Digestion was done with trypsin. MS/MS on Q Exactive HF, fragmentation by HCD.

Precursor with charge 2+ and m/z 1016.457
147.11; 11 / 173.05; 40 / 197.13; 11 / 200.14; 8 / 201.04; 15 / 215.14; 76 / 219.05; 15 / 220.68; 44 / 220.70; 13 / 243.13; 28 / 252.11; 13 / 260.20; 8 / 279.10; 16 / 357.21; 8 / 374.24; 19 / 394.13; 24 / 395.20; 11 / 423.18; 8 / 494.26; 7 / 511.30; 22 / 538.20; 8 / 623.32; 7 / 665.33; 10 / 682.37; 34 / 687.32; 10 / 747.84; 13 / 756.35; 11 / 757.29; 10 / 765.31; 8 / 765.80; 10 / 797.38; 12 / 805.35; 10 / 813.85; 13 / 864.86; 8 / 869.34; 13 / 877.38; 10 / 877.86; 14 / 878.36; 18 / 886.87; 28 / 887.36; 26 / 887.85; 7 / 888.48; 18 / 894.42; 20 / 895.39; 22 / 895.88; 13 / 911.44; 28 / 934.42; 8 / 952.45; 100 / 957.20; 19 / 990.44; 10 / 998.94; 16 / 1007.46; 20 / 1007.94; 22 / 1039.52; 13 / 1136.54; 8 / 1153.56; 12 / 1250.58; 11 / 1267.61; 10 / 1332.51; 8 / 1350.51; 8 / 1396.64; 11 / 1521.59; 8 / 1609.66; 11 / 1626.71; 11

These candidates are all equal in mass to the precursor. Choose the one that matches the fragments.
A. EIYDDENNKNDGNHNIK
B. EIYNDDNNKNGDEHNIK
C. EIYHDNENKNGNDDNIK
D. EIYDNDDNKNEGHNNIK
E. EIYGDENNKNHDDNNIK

EIYDDENNKNDGNHNIK, candidate A. How many b and y ions does each candidate match? 18 for A, 10 for B, 8 for C, 10 for D and 8 for E.

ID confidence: 99%
Matched peaks:
| m/z | ion |
|---|---|
| 147.11 | y1 |
| 260.20 | y2 |
| 374.24 | y3 |
| 511.30 | y4 |
| 682.37 | y6 |
| 797.38 | y7 |
| 911.44 | y8 |
| 1039.52 | y9 |
| 1153.56 | y10 |
| 1267.61 | y11 |
| 1396.64 | y12 |
| 756.35 | y13++ |
| 1626.71 | y14 |
| 813.85 | y14++ |
| 895.39 | y15++ |
| 243.13 | b2 |
| 1521.59 | b13 |
| 886.87 | b15++ |
| 357.21 | y3-NH3 |
| 494.26 | y4-NH3 |
| 665.33 | y6-NH3 |
| 894.42 | y8-NH3 |
| 1136.54 | y10-NH3 |
| 1250.58 | y11-NH3 |
| 747.84 | y13-NH3++ |
| 1609.66 | y14-NH3 |
| 805.35 | y14-NH3++ |
| 1332.51 | b11-H2O |
| 877.86 | b15-H2O++ |
| 878.36 | b15-NH3++ |
| 215.14 | a2 |
| 1007.46 | p-H2O++ |
| 1007.94 | p-NH3++ |
| 252.11 | int. NH |
| 279.10 | int. YD |
| 423.18 | int. GNHN |